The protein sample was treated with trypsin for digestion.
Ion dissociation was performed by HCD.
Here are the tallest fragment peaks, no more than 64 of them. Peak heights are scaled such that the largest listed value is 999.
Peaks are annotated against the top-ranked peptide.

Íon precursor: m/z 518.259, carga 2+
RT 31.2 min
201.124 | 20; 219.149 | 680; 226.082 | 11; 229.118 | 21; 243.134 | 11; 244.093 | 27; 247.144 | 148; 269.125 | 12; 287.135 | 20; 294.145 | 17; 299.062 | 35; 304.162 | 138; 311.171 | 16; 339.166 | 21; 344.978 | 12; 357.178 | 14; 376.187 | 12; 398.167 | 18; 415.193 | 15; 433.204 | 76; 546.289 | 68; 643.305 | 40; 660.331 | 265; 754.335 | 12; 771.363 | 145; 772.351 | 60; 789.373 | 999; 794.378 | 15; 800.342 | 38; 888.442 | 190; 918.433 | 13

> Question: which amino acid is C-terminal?
Arginine, R.

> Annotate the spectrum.
304.162: y2 +ER
433.204: y3 +E
546.289: y4 +L
660.331: y5 +N
789.373: y6 +E
888.442: y7 +V
247.144: b2 +FV
376.187: b3 +E
287.135: y2-NH3
415.193: y3-H2O
643.305: y5-NH3
771.363: y6-H2O
772.351: y6-NH3
219.149: a2
201.124: internal VE-CO
226.082: internal EN-H2O
229.118: internal VE
243.134: internal LE
244.093: internal EN
339.166: internal ENL-H2O
357.178: internal ENL

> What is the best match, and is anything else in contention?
{"FVENLEER": "99%"}

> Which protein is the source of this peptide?
Molybdenum transport protein ModE (modE, Q8KC82), residues 106 to 113.